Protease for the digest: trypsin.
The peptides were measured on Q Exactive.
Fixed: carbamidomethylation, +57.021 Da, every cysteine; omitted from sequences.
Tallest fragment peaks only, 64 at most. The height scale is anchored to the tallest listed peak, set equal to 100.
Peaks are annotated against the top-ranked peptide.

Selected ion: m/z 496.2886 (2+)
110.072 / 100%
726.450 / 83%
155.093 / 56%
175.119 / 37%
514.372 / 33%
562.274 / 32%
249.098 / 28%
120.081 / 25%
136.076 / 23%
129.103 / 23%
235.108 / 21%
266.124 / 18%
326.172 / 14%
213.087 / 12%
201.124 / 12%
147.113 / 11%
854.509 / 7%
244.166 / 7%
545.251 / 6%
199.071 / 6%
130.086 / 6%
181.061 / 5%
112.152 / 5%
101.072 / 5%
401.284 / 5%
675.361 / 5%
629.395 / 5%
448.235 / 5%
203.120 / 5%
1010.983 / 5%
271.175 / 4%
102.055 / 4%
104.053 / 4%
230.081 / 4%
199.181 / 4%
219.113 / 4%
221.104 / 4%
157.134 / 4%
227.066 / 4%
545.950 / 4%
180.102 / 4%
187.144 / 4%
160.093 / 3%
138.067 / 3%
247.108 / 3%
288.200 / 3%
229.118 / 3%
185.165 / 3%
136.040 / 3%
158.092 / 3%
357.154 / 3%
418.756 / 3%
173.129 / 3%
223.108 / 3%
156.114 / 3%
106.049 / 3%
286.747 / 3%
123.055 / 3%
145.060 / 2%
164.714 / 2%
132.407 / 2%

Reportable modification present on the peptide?
No, none to report.

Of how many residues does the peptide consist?
8 residues in total.

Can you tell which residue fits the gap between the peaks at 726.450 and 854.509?
The distance between the peaks is 128.059, which fits the residue mass of glutamine (Q), 128.059.

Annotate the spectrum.
110.072 = immonium H | 726.450 = y6 | 175.119 = y1 | 514.372 = y4 | 249.098 = b2-NH3 | 266.124 = b2 | 326.172 = internal-PDI | 213.087 = internal-PD | 201.124 = internal-DI-CO | 854.509 = y7 | 101.072 = immonium Q | 401.284 = y3 | 629.395 = y5 | 271.175 = y2-NH3 | 288.200 = y2 | 229.118 = internal-DI | 158.092 = y1-NH3 | 418.756 = y7-H2O++

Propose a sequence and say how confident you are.
HQPDIIIR (0.99)